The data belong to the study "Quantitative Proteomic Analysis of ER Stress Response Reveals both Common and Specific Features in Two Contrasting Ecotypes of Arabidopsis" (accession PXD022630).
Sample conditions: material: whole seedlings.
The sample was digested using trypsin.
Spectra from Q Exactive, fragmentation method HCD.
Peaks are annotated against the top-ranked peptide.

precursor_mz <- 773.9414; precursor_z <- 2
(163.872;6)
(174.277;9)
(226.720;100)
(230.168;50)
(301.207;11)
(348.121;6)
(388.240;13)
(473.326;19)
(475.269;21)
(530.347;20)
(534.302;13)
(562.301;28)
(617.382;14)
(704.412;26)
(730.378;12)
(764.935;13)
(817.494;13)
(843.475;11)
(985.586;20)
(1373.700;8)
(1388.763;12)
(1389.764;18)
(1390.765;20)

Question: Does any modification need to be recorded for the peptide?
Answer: Yes. To be listed: a TMT 6/10/11-plex tag on the N-terminus and a TMT 6/10/11-plex tag on K12.

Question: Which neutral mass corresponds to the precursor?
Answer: Multiplying (m/z − 1.00728) by 2 gives a neutral mass of 1545.868 Da.

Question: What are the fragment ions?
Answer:
m/z 473.326: y2 +PK(+229.16)
m/z 530.347: y3 +G
m/z 617.382: y4 +S
m/z 704.412: y5 +S
m/z 817.494: y6 +L
m/z 985.586: y8 +PA
m/z 301.207: b1 +(+229.16)-A
m/z 388.240: b2 +S
m/z 475.269: b3 +S
m/z 562.301: b4 +S
m/z 843.475: b7 +PAL
m/z 534.302: a4
m/z 764.935: prec-H2O^2+
m/z 230.168: tag ion

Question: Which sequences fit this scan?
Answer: (+229.16)-ASSSPALSSGPK(+229.16) (0.99)

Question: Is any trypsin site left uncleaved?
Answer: No missed sites.

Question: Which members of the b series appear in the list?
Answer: b1, b2, b3, b4 and b7.